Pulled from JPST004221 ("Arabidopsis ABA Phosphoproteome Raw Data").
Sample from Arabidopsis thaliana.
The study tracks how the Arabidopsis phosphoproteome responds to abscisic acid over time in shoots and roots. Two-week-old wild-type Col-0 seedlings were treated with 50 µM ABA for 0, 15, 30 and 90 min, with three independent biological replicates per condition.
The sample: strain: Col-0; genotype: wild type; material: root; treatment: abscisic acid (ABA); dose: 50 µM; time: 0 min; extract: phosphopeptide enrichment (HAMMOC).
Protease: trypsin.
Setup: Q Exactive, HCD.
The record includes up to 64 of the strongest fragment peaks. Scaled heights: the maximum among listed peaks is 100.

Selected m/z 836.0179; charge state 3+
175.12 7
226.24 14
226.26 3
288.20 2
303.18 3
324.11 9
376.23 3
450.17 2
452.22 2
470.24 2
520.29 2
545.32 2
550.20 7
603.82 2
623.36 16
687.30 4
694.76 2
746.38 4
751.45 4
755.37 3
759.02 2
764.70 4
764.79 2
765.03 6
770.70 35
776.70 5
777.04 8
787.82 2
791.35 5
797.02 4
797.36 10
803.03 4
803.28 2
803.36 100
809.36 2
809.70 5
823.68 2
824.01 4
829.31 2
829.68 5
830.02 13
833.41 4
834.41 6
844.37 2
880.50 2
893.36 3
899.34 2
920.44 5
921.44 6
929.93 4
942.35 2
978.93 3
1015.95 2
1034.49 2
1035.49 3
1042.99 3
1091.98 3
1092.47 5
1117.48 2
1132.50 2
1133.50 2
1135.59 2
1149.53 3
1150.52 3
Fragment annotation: {"y1": 175.12, "y2": 288.20, "y5": 623.36, "y6": 751.45, "y6(2+)": 376.23, "y7": 880.50, "y17(2+)": 978.93, "y19(2+)": 1091.98, "b2": 324.11, "b4": 550.20, "b7": 899.34, "b7(2+)": 450.17, "b12(2+)": 694.76, "b16(2+)": 942.35, "y5-H2O(2+)": 303.18, "y10-H3PO4": 1135.59, "y11-H3PO4(2+)": 603.82, "y14-H3PO4(2+)": 755.37, "y17-H3PO4(2+)": 929.93, "y19-H3PO4(2+)": 1042.99, "b4-H3PO4": 452.22, "b14-H3PO4(2+)": 764.79, "b15-H3PO4(2+)": 829.31, "b16-H3PO4(2+)": 893.36, "b20-H3PO4(2+)": 1117.48, "prec-H3PO4(3+)": 803.36, "prec-H2O(3+)": 830.02}
Rank 1: RS[Phospho]PEPHDSSEADS[Phospho]AEKPTHIR (confidence 95%)
Backbone bonds with an ion: 9 of 20 | Measured neutral mass: 2505.032 Da | Residues whose order the peaks leave open: R1-S2, P3-E4, P5-D7, S8-D12, S13-A14, P17-H19